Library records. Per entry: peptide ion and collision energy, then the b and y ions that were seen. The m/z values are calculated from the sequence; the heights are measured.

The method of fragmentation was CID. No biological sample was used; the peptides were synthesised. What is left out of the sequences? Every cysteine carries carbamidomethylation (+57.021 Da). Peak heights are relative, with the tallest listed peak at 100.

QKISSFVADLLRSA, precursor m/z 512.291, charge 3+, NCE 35
167.098 <1>(y3++) 177.087 <9>(y2) 229.142 <1>(b4++) 257.161 <1>(b2) 280.182 <3>(y5++) 333.188 <37>(y3) 337.695 <4>(y6++) 346.192 <2>(b6++) 370.245 <3>(b3) 373.214 <16>(y7++)
395.727 <19>(b7++) 422.748 <20>(y8++) 431.245 <32>(b8++) 446.272 <77>(y4) 457.277 <1>(b4) 488.759 <59>(b9++) 496.282 <3>(y9++) 539.798 <1>(y10++) 544.309 <1>(b5) 545.301 <41>(b10++)
559.356 <18>(y5) 583.314 <1>(y11++) 601.843 <31>(b11++) 639.856 <1>(y12++) 674.383 <41>(y6) 679.893 <100>(b12++) 691.377 <6>(b6) 703.904 <1>(y13++) 723.409 <23>(b13++) 745.420 <28>(y7)
790.446 <10>(b7) 844.489 <2>(y8) 861.483 <2>(b8) 976.510 <5>(b9) 991.557 <1>(y9) 1078.589 <1>(y10) 1089.594 <1>(b10)

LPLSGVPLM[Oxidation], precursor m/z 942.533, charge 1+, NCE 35
279.137 <2>(y2) 324.228 <1>(b3) 376.190 <72>(y3) 411.260 <1>(b4) 468.282 <4>(b5) 475.258 <3>(y4) 532.280 <3>(y5) 567.350 <100>(b6) 619.312 <5>(y6) 664.403 <3>(b7)
732.396 <4>(y7) 777.487 <25>(b8) 829.449 <4>(y8)

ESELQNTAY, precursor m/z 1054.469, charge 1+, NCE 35
346.124 <1>(b3) 354.166 <1>(y3) 459.209 <4>(b4) 468.209 <3>(y4) 587.267 <14>(b5) 596.267 <12>(y5) 701.310 <12>(b6) 709.352 <11>(y6) 802.358 <31>(b7) 838.394 <38>(y7)
873.395 <100>(b8) 925.426 <1>(y8)

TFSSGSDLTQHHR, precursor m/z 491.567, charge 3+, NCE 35
175.119 <1>(y1) 225.122 <1>(y3++) 249.123 <10>(b2) 289.151 <1>(y4++) 312.178 <1>(y2) 336.155 <1>(b3) 339.675 <1>(y5++) 396.217 <2>(y6++) 423.187 <1>(b4) 449.237 <1>(y3)
497.247 <1>(y8++) 525.757 <2>(y9++) 567.241 <1>(b6) 569.273 <7>(y10++) 577.295 <1>(y4) 581.262 <1>(b11++) 612.789 <100>(y11++) 649.792 <1>(b12++) 678.343 <1>(y5) 682.268 <1>(b7)
686.324 <2>(y12++) 791.427 <1>(y6) 795.352 <1>(b8) 896.400 <1>(b9) 906.454 <1>(y7) 1024.458 <1>(b10) 1050.508 <1>(y9) 1137.540 <1>(y10) 1161.517 <1>(b11)

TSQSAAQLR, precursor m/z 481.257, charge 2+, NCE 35
175.119 <9>(y1) 189.087 <5>(b2) 244.153 <3>(y4++) 288.203 <12>(y2) 317.146 <5>(b3) 323.188 <1>(y6++) 387.217 <100>(y7++) 404.178 <8>(b4) 416.262 <15>(y3) 430.733 <14>(y8++)
475.215 <11>(b5) 487.299 <18>(y4) 546.252 <4>(b6) 558.336 <18>(y5) 645.368 <32>(y6) 674.310 <4>(b7) 773.426 <12>(y7) 787.394 <7>(b8) 860.458 <1>(y8)

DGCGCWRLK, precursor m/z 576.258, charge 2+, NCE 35
173.056 <1>(b2) 260.197 <2>(y2) 333.086 <5>(b3) 381.708 <1>(y5++) 390.108 <1>(b4) 410.218 <3>(y6++) 416.298 <5>(y3) 446.663 <1>(b7++) 490.234 <16>(y7++) 503.205 <1>(b8++)
518.744 <100>(y8++) 550.138 <3>(b5) 602.377 <8>(y4) 736.218 <1>(b6) 762.408 <5>(y5) 819.429 <16>(y6) 892.319 <6>(b7) 979.460 <1>(y7) 1005.403 <9>(b8)

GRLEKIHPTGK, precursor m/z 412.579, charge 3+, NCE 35
147.113 <9>(y1) 164.111 <1>(b3++) 201.621 <3>(y4++) 204.134 <6>(y2) 214.130 <5>(b2) 270.150 <21>(y5++) 305.182 <6>(y3) 326.692 <14>(y6++) 349.221 <12>(b6++) 390.740 <12>(y7++)
402.235 <100>(y4) 417.751 <23>(b7++) 455.261 <4>(y8++) 456.257 <15>(b4) 466.277 <12>(b8++) 511.803 <16>(y9++) 516.801 <26>(b9++) 539.294 <16>(y5) 545.312 <51>(b10++) 584.352 <18>(b5)
589.854 <4>(y10++) 652.378 <3>(y6) 697.436 <8>(b6) 780.473 <1>(y7) 834.494 <3>(b7)

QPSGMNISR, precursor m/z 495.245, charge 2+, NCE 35
175.119 <18>(y1) 226.119 <5>(b2) 245.143 <6>(y4++) 262.151 <100>(y2) 313.151 <3>(b3) 339.174 <4>(y6++) 370.172 <1>(b4) 375.235 <35>(y3) 382.690 <48>(y7++) 431.216 <6>(y8++)
489.278 <84>(y4) 615.255 <3>(b6) 620.318 <9>(y5) 677.340 <10>(y6) 728.340 <7>(b7) 764.372 <9>(y7) 815.372 <16>(b8) 861.425 <19>(y8)

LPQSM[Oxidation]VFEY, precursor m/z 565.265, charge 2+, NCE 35
182.081 <100>(y1) 211.144 <7>(b2) 311.124 <19>(y2) 339.203 <13>(b3) 426.235 <14>(b4) 573.270 <6>(b5) 672.339 <5>(b6) 704.296 <32>(y5) 791.328 <11>(y6) 819.407 <86>(b7)
919.387 <5>(y7) 948.450 <96>(b8)

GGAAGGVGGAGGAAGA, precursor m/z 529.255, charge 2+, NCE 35
186.087 <6>(b3) 218.114 <11>(y3) 257.124 <14>(b4) 289.151 <4>(y4) 314.146 <10>(b5) 346.172 <7>(y5) 371.167 <7>(b6) 403.194 <21>(y6) 470.236 <82>(b7) 474.231 <7>(y7)
584.279 <5>(b9) 588.274 <100>(y9) 655.316 <22>(b10) 687.342 <9>(y10) 712.337 <13>(b11) 744.363 <11>(y11) 769.359 <7>(b12) 801.385 <46>(y12) 840.396 <38>(b13) 872.422 <15>(y13)
911.433 <72>(b14) 943.459 <1>(y14) 968.454 <8>(b15)

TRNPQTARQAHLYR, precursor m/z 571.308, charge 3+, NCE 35
175.119 <12>(y1) 226.137 <1>(y3++) 258.156 <9>(b2) 294.666 <13>(y4++) 299.159 <1>(b5++) 330.185 <23>(y5++) 338.182 <6>(y2) 349.683 <3>(b6++) 372.199 <11>(b3) 385.201 <5>(b7++)
394.214 <1>(y6++) 451.266 <9>(y3) 463.252 <31>(b8++) 469.252 <3>(b4) 472.265 <7>(y7++) 507.783 <18>(y8++) 527.281 <14>(b9++) 558.307 <5>(y9++) 562.800 <39>(b10++) 588.325 <11>(y4)
597.310 <5>(b5) 631.329 <44>(b11++) 659.362 <15>(y5) 670.863 <88>(y11++) 687.871 <37>(b12++) 698.358 <8>(b6) 727.884 <100>(y12++) 769.395 <90>(b7) 769.403 <90>(b13++) 787.421 <19>(y6)
925.496 <3>(b8)